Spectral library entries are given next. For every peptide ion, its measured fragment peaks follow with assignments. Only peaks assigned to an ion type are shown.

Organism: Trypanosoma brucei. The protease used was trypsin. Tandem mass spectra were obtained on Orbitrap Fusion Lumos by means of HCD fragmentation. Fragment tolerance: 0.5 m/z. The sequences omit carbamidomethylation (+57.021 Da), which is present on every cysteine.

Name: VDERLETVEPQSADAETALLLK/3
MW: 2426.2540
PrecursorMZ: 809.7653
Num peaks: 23
260.22 136 y(2)+
373.33 164 y(3)+
486.38 139 y(4)+
658.50 144 y(6)+
679.12 265 y(13)++
742.42 198 b(6)+
787.58 170 y(7)+
825.46 127 b(7)-H2O+
843.52 294 b(7)+ or y(16)++
858.59 268 y(8)+
859.56 159 y(8)+ M+1
914.56 171 a(8)+
942.57 301 b(8)+
943.61 162 b(8)+ M+1
973.63 283 y(9)+
974.60 139 y(9)+ M+1
1043.59 257 a(9)+
1044.66 256 y(10)+
1045.62 127 y(10)+ M+1
1071.62 999 b(9)+
1072.62 584 b(9)+ M+1
1131.70 285 y(11)+
1132.70 241 y(11)+ M+1
Conf.: secure